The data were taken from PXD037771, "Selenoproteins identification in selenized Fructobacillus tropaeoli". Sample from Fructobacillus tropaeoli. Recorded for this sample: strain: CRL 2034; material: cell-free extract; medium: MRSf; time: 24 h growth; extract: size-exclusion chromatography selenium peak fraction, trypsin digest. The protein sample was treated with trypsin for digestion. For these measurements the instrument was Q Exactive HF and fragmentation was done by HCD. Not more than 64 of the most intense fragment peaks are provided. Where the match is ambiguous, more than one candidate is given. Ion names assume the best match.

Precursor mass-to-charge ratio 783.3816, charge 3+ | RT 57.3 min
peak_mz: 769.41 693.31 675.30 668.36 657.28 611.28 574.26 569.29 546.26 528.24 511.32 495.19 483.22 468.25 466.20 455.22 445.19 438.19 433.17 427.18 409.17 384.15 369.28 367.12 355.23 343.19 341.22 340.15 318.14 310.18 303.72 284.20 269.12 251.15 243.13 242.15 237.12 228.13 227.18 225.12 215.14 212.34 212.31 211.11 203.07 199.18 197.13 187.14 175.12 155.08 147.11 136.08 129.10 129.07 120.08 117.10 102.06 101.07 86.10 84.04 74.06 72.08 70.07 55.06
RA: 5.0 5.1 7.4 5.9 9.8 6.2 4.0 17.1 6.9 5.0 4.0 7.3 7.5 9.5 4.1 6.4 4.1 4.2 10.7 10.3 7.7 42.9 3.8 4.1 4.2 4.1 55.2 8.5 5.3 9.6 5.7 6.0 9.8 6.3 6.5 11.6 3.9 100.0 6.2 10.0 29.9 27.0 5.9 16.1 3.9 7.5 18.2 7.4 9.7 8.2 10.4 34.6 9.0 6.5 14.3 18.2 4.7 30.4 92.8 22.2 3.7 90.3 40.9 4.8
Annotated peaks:
- 147.11: y1 +K
- 74.06: y1²⁺
- 310.18: y2 +Y
- 468.25: y4 +GT
- 569.29: y5 +T
- 668.36: y6 +V
- 769.41: y7 +T
- 243.13: b2 +EI
- 445.19: b4 +DS
- 693.31: b6 +FT
- 129.10: y1-H2O
- 225.12: b2-H2O
- 340.15: b3-H2O
- 427.18: b4-H2O
- 574.26: b5-H2O
- 675.30: b6-H2O
- 102.06: a1
- 215.14: a2
- 155.08: internal-PG
- 203.07: internal-DS
- 242.15: internal-IQ
- 269.12: internal-PGN
- 343.19: internal-TIQ
- 384.15: internal-PGND
- 483.22: internal-PGNDV
- 70.07: imm P
- 72.08: imm V
- 84.04: imm E-H2O
- 86.10: imm L/I
- 101.07: imm Q
- 120.08: imm F
- 136.08: imm Y
Top hit: EIDSFTIQPGNDVYTVTGTYK (90%)
Modifications: none; Calculated monoisotopic mass: 2347.1220 Da; Share of listed intensity explained: 59%; Bond coverage: 9 of 20; Protein: ATP-dependent zinc metalloprotease FtsH (ftsH, A0ABN9YVI6); Position in protein: 53-73; Protein's organism: Fructobacillus tropaeoli; Order taken from the database: E1-I2, D3-S4, F5-T6, I7-Y14, G18-T19